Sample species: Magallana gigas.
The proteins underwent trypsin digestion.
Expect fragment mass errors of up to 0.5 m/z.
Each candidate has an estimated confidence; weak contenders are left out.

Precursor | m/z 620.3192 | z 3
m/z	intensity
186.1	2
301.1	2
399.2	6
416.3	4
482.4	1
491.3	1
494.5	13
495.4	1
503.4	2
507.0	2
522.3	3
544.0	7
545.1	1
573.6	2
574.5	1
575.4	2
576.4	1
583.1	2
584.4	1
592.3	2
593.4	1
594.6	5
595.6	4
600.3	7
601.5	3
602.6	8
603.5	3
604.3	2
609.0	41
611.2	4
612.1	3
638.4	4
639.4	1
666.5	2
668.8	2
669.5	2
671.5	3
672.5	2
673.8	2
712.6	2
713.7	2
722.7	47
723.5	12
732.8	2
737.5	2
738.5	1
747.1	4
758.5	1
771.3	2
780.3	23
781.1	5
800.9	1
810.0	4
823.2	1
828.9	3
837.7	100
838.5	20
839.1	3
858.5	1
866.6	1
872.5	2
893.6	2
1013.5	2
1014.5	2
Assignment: GQDDPLFVFQHSSLLR
Probability correct: 0.99
Mods: none; Theoretical neutral mass: 1857.9373 Da; Precursor mass error: -0.8 ppm; Matched intensity: 51%; Bonds covered: 6 of 15
Identified fragments:
m/z 301.1: b3
m/z 399.2: b4-NH3
m/z 416.3: b4
m/z 494.5: y8^2+
m/z 544.0: y9^2+
m/z 575.4: y5
m/z 722.7: y12^2+
m/z 780.3: y13^2+
m/z 837.7: y14^2+